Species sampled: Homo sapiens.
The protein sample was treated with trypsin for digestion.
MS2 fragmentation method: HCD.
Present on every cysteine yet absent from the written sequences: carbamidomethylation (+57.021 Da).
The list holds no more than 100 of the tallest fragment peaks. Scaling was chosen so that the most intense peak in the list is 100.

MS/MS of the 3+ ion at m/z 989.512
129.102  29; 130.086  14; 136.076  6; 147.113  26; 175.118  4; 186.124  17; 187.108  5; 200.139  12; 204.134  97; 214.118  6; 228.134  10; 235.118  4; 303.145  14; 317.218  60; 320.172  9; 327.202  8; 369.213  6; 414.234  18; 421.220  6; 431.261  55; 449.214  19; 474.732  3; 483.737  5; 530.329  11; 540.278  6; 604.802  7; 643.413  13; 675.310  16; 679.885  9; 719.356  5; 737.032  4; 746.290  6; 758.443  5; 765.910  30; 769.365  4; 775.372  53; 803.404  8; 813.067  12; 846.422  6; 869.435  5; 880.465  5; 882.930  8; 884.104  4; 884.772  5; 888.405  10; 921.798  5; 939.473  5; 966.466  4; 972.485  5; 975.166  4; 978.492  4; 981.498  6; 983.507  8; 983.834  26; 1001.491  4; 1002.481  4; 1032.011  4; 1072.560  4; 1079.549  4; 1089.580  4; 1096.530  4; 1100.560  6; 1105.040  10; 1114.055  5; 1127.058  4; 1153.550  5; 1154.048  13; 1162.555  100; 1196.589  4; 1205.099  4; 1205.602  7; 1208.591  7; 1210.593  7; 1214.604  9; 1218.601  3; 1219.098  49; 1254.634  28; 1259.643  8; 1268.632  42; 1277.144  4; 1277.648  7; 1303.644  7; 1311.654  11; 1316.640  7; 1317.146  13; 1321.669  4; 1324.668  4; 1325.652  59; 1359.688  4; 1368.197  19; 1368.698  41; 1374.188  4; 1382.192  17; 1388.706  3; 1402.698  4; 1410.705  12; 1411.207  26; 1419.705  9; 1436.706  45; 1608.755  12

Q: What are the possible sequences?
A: YREPEKYIELDGDRLTTEDLVNLGK
Match probability: 0.99

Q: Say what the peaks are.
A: 147.113: y1 | 204.134: y2 | 317.218: y3 | 431.261: y4 | 530.329: y5 | 643.413: y6 | 758.443: y7 | 1089.580: y10 | 679.885: y12++ | 765.910: y14++ | 320.172: b2 | 449.214: b3 | 675.310: b5 | 803.404: b6 | 966.466: b7 | 483.737: b7++ | 1079.549: b8 | 540.278: b8++ | 1208.591: b9 | 604.802: b9++ | 1321.669: b10 | 1436.706: b11 | 1608.755: b13 | 882.930: b14++ | 939.473: b15++ | 1105.040: b18++ | 1162.555: b19++ | 1219.098: b20++ | 1268.632: b21++ | 1325.652: b22++ | 1382.192: b23++ | 1410.705: b24++ | 129.102: y1-H2O | 130.086: y1-NH3 | 186.124: y2-H2O | 187.108: y2-NH3 | 414.234: y4-NH3 | 1072.560: y10-NH3 | 303.145: b2-NH3 | 474.732: b7-H2O++ | 1032.011: b17-NH3++ | 1096.530: b18-NH3++ | 1153.550: b19-H2O++ | 1154.048: b19-NH3++ | 1210.593: b20-NH3++ | 1316.640: b22-H2O++ | 1317.146: b22-NH3++ | 421.220: a3 | 983.507: precursor-H2O+++ | 983.834: precursor-NH3+++ | 200.139: int NL-CO | 214.118: int VN | 228.134: int NL | 327.202: int LVN | 136.076: Y immonium | 1411.207: b24++ isotope

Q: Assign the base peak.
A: The ion b19++ gives the peak at m/z 1162.555; it corresponds to the first 19 residues (YREPEKYIELDGDRLTTED), charge 2+.

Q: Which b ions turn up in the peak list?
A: b2, b3, b5, b6, b7, b8, b9, b10, b11, b13, b14, b15, b18, b19, b20, b21, b22, b23 and b24.

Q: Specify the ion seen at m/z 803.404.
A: m/z 803.404 is b6: the first 6 residues (YREPEK), charge 1+.